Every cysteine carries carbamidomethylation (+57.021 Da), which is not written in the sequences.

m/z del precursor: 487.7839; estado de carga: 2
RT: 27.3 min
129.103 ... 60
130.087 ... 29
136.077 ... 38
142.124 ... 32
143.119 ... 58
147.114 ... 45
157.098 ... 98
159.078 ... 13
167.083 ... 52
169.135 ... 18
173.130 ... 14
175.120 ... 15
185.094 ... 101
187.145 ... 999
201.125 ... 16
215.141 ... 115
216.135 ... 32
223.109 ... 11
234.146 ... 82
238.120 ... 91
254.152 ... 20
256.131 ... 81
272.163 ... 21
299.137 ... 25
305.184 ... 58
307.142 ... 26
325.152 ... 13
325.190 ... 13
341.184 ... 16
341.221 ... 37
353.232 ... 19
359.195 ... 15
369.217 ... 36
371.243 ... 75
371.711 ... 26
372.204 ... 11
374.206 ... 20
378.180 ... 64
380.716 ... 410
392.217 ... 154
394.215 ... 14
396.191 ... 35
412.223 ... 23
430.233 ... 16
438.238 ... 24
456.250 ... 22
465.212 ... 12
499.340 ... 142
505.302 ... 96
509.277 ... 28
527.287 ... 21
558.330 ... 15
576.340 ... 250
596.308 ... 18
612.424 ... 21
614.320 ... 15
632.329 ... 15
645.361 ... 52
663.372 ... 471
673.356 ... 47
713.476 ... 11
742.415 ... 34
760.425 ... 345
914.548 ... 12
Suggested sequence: TLPSALSASK
Est. probability: 0.99
PTMs: none; Elemental formula: C42H75N11O15; Backbone bonds with an ion: 8 of 9; Species: Homo sapiens; Order not fixed by the main ion series: T1-L2
Identified fragments: 187.145 is a2; 663.372 is y7; 380.716 is y8^2; 760.425 is y8; 576.340 is y6; 392.217 is y4; 215.141 is b2; 185.094 is int(PS); 157.098 is int(PS-CO); 505.302 is y5; 238.120 is int(PSA-H2O); 234.146 is y2; 256.131 is int(PSA); 129.103 is y1-H2O; 305.184 is y3; 167.083 is int(PS-H2O); 645.361 is y7-H2O; 147.114 is y1; 369.217 is int(LPSA); 742.415 is y8-H2O; 216.135 is y2-H2O; 130.087 is y1-NH3; 371.711 is y8-H2O^2; 456.250 is int(PSALS); 527.287 is int(PSALSA); 272.163 is int(SAL); 374.206 is y4-H2O; 254.152 is int(SAL-H2O); 201.125 is int(LS); 359.195 is int(SALS); 558.330 is y6-H2O; 173.130 is int(LS-CO); 159.078 is int(SA); 372.204 is y8-NH3^2

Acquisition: organism=Homo sapiens. For these spectra the fragmentation method was HCD.